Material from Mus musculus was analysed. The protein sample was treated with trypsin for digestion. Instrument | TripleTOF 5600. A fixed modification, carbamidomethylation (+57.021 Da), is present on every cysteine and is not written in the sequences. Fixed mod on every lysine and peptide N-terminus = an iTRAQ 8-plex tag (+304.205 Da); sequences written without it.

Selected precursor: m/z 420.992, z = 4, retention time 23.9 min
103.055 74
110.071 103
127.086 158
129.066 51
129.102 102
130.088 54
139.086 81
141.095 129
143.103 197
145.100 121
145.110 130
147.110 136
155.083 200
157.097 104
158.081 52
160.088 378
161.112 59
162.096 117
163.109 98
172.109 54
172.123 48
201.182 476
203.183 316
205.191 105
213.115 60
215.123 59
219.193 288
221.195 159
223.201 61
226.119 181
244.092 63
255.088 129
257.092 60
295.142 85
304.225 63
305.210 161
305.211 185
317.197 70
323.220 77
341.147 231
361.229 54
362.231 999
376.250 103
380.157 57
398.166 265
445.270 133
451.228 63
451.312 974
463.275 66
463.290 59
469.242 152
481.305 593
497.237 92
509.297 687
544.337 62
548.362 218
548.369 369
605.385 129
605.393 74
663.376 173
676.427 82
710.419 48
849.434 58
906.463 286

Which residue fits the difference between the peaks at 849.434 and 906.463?
Gap 57.029: glycine (G), residue mass 57.021.

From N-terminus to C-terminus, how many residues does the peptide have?
Residues: 12.

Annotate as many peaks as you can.
y1 +K (451.312), y2 +P (548.369), y3 +G (605.393), y4 +A (676.427), b1 +G (362.231), b2 +F (509.297), b4 +PG (663.376), b6 +AD (849.434), b7 +G (906.463), a2 (481.305), int. PGA (226.119), int. GAD (244.092), int. PGAD (341.147), int. PGADG (398.166), int. PGADGV (497.237), cleaved tag (305.211)

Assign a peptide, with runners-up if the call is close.
1. GFPGADGVAGPK, probability 99%

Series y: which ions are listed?
y1, y2, y3 and y4.

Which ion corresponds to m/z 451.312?
m/z 451.312 is y1: the last residue (K), charge 1+.

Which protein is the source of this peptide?
Collagen alpha-1(I) chain (Col1a1, P11087), residues 483 to 494.